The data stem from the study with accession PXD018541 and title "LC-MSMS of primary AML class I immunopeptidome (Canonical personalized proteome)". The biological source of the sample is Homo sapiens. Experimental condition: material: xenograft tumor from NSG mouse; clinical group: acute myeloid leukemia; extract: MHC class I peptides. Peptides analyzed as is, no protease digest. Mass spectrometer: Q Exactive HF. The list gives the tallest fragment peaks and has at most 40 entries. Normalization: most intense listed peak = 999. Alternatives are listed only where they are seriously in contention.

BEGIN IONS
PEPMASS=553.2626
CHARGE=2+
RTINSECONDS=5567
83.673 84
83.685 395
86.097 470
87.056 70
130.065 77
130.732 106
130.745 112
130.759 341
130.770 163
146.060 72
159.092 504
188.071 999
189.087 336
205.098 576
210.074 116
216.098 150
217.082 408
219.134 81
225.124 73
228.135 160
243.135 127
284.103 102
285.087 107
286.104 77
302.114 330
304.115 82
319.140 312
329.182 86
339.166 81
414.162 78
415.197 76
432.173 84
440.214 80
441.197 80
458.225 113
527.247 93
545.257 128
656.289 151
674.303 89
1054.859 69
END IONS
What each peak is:
205.098 y1
319.140 y2
217.082 b2
304.115 b3
432.173 b4
545.257 b5
674.303 b6
302.114 y2-NH3
415.197 y3-NH3
286.104 b3-H2O
414.162 b4-H2O
527.247 b5-H2O
656.289 b6-H2O
189.087 a2
216.098 internal SQ
225.124 internal LE-H2O
228.135 internal LN
243.135 internal LE
329.182 internal SQL
458.225 internal ESQL
86.097 Imm-L/I
87.056 Imm-N
159.092 Imm-W
Assignment: SESQLELNW
Confidence: 99%
Mods: none
Elemental formula: C48H72N12O18
Theoretical neutral mass: 1104.5088 Da
Share of listed intensity explained: 60%
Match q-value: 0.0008
Neutral mass: 1104.511 Da
Order not shown by the fragments: S1-E2